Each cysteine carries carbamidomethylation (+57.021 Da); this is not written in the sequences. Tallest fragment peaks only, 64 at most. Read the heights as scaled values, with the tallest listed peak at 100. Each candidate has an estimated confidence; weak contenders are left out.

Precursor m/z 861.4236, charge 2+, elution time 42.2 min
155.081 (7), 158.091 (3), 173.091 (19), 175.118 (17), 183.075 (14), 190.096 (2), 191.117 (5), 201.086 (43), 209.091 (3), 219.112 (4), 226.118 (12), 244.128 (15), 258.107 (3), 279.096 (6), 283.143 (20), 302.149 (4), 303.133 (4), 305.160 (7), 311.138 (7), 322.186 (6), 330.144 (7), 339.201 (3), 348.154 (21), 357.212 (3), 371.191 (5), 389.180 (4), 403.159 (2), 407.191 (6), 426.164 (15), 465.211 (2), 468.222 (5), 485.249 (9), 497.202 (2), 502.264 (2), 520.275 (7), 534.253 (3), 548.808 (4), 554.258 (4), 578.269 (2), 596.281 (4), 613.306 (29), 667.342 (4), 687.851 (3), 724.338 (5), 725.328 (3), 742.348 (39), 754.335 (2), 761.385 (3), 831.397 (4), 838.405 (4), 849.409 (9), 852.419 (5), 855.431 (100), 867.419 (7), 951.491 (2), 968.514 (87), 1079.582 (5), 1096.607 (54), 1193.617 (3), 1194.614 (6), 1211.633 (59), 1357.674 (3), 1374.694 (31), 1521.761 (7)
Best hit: EAFYDKIIEQYFR 99%
PTMs: none | Calculated mass: 1720.8461 Da | Explained intensity: 92% | Protein's organism: Flavobacterium johnsoniae
Annotation: 158.091 [y(1)-NH3]; 173.091 [a(2)]; 175.118 [y(1)]; 183.075 [b(2)-H2O]; 191.117 [internal-AF-CO]; 201.086 [b(2)]; 219.112 [internal-AF]; 244.128 [internal-DK]; 258.107 [internal-EQ]; 279.096 [internal-YD]; 283.143 [internal-FY-CO]; 305.160 [y(2)-NH3]; 311.138 [internal-FY]; 322.186 [y(2)]; 330.144 [b(3)-H2O]; 348.154 [b(3)]; 357.212 [internal-DKI]; 371.191 [internal-IEQ]; 407.191 [internal-YDK]; 426.164 [internal-FYD]; 468.222 [y(3)-NH3]; 485.249 [y(3)]; 497.202 [internal-AFYD]; 520.275 [internal-YDKI]; 534.253 [internal-IEQY]; 548.808 [y(8)++]; 554.258 [internal-FYDK]; 596.281 [y(4)-NH3]; 613.306 [y(4)]; 687.851 [y(10)++]; 724.338 [y(5)-H2O]; 742.348 [y(5)]; 754.335 [b(6)]; 761.385 [y(11)++]; 838.405 [y(6)-NH3]; 849.409 [b(7)-H2O]; 852.419 [precursor-H2O++]; 855.431 [y(6)]; 867.419 [b(7)]; 951.491 [y(7)-NH3]; 968.514 [y(7)]; 1079.582 [y(8)-NH3]; 1096.607 [y(8)]; 1193.617 [y(9)-H2O]; 1194.614 [y(9)-NH3]; 1211.633 [y(9)]; 1357.674 [y(10)-NH3]; 1374.694 [y(10)]; 1521.761 [y(11)]

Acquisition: Organism of origin: Flavobacterium johnsoniae UW101. Conditions of this sample: strain: UW101; material: soluble fraction; extract: SDS-PAGE gel bands, trypsin digest. Cleaved with trypsin. Instrument | Orbitrap Fusion Lumos.